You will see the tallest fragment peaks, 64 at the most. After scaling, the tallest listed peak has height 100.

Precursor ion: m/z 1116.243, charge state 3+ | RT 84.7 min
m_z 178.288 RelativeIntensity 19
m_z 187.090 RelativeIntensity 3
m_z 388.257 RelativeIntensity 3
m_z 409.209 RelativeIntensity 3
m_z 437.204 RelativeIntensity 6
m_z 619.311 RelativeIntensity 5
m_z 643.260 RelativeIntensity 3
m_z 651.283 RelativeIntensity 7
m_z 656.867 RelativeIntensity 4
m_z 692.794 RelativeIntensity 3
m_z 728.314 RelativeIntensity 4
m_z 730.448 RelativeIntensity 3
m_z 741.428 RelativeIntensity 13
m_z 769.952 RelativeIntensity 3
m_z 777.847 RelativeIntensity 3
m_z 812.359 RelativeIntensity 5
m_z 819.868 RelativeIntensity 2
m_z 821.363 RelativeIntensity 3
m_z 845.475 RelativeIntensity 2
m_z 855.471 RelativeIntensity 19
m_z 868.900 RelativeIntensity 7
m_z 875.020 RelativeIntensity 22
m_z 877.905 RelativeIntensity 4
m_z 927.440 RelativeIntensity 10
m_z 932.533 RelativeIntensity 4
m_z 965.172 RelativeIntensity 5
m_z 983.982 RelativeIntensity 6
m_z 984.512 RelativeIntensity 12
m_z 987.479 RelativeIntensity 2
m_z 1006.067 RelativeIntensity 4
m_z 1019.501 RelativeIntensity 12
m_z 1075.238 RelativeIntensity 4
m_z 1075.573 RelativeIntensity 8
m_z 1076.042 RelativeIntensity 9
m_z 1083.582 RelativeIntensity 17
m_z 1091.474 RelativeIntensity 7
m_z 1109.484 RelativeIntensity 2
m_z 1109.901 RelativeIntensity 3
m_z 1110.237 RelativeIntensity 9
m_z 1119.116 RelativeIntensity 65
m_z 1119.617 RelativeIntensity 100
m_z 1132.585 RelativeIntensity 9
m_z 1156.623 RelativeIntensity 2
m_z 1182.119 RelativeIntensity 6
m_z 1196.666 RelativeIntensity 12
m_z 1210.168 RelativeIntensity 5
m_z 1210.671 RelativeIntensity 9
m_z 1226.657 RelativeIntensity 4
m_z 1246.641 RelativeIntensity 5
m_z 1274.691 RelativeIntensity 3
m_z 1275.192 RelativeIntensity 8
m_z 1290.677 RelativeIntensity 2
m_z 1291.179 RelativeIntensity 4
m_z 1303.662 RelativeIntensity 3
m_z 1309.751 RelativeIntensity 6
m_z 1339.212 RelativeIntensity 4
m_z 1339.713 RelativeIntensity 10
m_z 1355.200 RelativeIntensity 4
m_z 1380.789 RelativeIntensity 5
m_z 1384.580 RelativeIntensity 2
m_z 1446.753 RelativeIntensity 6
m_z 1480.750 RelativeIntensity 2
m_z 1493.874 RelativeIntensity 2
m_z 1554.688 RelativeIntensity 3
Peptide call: VHFQQADDDNDVAVSLVIALIVENPQQQLK
Probability correct: 90%
Modifications: none
Molecular formula: C147H236N40O49
Monoisotopic mass: 3345.7205 Da
Matched intensity: 36%
Taxon: Escherichia coli
Neutral mass: 3345.707 Da
Order taken from the database: V1-D11, P25-Q27, Q28-K30
Fragment matches:
388.26,y3
741.43,y6
855.47,y7
984.51,y8
1083.58,y9
1196.67,y10
1309.75,y11
1380.79,y12
1493.87,y13
643.26,b11^2
1384.58,b12
692.79,b12^2
728.31,b13^2
1554.69,b14
777.85,b14^2
821.36,b15^2
877.91,b16^2
927.44,b17^2
983.98,b18^2
1019.50,b19^2
1076.04,b20^2
1132.59,b21^2
1182.12,b22^2
1246.64,b23^2
1303.66,b24^2
812.36,b15-H2O^2
868.90,b16-H2O^2
1110.24,p-H2O^3

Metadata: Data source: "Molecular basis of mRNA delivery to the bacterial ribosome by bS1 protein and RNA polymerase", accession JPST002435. Sampled organism(s): Escherichia coli. The study examines how the 30S ribosomal subunit is recruited to mRNAs by ribosomal protein bS1 and RNA polymerase, combining cryo-EM, single-molecule fluorescence and whole-cell cross-linking mass spectrometry. These runs are peptide size-exclusion fractions of one cross-linked E. coli sample enriched by RNA polymerase (RpoB) pull-down, each injected once or twice. The sample: fraction: peptide SEC fraction 5. The proteins had been digested by trypsin. Spectra were acquired by HCD fragmentation; the instrument was Orbitrap Fusion Lumos.